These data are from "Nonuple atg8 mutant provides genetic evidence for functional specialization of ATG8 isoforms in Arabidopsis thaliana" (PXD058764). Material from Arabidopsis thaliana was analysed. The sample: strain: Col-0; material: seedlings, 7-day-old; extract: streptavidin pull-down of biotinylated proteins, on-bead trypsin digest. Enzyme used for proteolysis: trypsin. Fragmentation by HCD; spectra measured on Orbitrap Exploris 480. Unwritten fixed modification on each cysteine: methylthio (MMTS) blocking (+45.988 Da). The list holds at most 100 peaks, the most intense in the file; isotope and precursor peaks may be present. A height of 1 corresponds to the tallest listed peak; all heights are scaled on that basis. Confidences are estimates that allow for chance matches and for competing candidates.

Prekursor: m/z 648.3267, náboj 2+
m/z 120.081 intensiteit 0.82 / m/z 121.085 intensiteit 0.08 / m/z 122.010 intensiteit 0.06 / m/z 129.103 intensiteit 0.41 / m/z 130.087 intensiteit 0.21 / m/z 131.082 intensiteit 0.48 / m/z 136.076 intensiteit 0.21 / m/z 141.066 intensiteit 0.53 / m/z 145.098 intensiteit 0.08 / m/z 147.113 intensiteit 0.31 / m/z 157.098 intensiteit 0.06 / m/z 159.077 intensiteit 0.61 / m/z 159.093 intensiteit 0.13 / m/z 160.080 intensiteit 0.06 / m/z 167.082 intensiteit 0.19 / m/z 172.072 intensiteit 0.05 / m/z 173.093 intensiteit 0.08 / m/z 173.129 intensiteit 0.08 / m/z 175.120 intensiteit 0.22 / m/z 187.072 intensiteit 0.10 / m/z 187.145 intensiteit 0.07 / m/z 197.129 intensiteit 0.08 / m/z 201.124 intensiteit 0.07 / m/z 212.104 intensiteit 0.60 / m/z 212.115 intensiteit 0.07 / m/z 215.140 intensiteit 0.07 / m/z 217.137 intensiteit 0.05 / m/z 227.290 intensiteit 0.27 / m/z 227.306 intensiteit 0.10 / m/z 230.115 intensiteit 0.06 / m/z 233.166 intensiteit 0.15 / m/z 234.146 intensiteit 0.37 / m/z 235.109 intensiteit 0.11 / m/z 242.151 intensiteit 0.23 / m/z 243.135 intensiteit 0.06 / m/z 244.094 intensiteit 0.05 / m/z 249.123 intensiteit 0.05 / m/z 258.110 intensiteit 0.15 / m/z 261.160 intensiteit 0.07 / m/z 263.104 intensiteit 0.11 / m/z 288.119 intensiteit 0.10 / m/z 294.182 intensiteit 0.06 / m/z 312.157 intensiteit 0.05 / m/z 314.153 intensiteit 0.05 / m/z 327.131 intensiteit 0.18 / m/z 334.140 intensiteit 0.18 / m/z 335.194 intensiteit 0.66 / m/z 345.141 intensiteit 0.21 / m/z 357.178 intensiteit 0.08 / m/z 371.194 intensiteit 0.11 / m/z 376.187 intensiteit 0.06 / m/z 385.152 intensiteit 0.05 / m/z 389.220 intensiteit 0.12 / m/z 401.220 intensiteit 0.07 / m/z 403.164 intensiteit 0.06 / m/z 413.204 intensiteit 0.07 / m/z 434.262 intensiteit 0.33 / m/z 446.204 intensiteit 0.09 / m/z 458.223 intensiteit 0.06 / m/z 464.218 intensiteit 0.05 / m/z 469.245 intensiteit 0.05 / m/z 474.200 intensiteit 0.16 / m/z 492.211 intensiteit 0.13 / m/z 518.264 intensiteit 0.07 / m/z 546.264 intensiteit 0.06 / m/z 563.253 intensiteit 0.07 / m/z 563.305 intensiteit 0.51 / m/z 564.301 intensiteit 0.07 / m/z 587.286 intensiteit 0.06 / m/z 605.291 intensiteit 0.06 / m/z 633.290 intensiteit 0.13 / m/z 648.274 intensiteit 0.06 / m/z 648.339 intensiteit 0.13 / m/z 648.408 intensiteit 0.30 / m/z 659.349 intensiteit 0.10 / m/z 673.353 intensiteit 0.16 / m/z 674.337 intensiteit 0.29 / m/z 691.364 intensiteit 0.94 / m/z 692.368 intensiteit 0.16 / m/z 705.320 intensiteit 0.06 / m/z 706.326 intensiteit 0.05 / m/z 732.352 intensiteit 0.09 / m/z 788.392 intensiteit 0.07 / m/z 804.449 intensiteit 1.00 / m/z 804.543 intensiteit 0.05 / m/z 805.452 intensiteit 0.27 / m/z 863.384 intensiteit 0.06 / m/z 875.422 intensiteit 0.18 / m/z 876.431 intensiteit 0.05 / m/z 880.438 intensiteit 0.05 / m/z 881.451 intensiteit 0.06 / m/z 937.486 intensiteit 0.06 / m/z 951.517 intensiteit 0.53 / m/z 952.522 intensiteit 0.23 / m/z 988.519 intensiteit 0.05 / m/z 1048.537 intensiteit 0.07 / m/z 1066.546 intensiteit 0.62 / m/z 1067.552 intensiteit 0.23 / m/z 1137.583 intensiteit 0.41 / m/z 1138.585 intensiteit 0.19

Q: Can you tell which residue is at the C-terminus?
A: Lysine (K)

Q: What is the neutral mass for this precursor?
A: 1294.639 Da, which is the difference m/z − 1.00728 multiplied by 2.

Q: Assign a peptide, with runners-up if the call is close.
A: GTADFLQEVTSK (secure, 99%)

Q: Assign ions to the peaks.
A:
| m/z | ion |
|---|---|
| 804.449 | y7 |
| 691.364 | y6 |
| 120.081 | immonium F |
| 335.194 | y3 |
| 1066.546 | y9 |
| 159.077 | b2 |
| 212.104 | b3-H2O |
| 141.066 | b2-H2O |
| 951.517 | y8 |
| 563.305 | y5 |
| 131.082 | a2 |
| 129.103 | y1-H2O |
| 1137.583 | y10 |
| 234.146 | y2 |
| 434.262 | y4 |
| 147.113 | y1 |
| 674.337 | y6-NH3 |
| 805.452 | y7 M+1 |
| 1067.552 | y9 M+1 |
| 242.151 | internal LQ |
| 952.522 | y8 M+1 |
| 345.141 | b4 |
| 130.087 | y1-NH3 |
| 1138.585 | y10 M+1 |
| 327.131 | b4-H2O |
| 334.140 | internal ADF |
| 474.200 | b5-H2O |
| 692.368 | y6 M+1 |
| 673.353 | y6-H2O |
| 233.166 | internal FL-CO |
| 258.110 | internal QE |
| 492.211 | b5 |
| 389.220 | internal FLQ |
| 263.104 | internal DF |
| 371.194 | internal LQE |
| 235.109 | internal DF-CO |
| 288.119 | internal TAD |
| 187.072 | internal AD |
| 173.093 | internal TA |
| 357.178 | internal QEV |
| 121.085 | immonium F M+1 |
| 173.129 | internal VT-CO |
| 145.098 | internal TA-CO |
| 261.160 | internal FL |
| 201.124 | internal VT |
| 518.264 | internal FLQE |
| 1048.537 | y9-H2O |
| 376.187 | internal DFL |
| 458.223 | internal QEVT |
| 160.080 | b2 M+1 |
| 587.286 | b6-H2O |
| 605.291 | b6 |
| 230.115 | b3 |
| 464.218 | a5 |

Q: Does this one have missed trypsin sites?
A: Missed sites: 0.

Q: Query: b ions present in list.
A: b2, b3, b4, b5 and b6.